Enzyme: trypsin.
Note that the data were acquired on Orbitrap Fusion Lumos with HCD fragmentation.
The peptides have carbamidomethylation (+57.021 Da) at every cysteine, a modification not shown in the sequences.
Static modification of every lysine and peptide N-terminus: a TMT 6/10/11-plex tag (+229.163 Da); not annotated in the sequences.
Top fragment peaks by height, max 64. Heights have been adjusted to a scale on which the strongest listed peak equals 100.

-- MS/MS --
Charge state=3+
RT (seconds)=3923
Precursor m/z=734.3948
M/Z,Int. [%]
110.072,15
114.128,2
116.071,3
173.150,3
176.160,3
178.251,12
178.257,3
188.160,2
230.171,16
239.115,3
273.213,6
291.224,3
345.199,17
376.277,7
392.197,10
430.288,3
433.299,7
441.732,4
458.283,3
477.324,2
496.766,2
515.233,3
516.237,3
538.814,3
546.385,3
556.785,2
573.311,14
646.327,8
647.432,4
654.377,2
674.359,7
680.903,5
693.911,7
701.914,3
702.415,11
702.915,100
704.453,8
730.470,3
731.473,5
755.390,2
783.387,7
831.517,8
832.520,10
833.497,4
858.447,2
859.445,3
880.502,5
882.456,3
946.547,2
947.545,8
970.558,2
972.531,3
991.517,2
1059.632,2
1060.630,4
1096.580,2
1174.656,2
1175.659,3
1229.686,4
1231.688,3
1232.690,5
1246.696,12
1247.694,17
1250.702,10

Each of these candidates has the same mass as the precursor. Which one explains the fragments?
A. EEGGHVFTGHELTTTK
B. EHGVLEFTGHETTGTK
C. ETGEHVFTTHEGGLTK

Candidate C: ETGEHVFTTHEGGLTK.

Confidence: high, 99%
Explained peaks: Imm-H 110.072, tag ion 230.171, y1 376.277, b5²⁺ 392.197, b6²⁺ 441.732, y2 477.324, b8-H2O²⁺ 556.785, b4 646.327, y4 647.432, y5 704.453, a5 755.390, b5 783.387, y6 833.497, b6 882.456, y7 970.558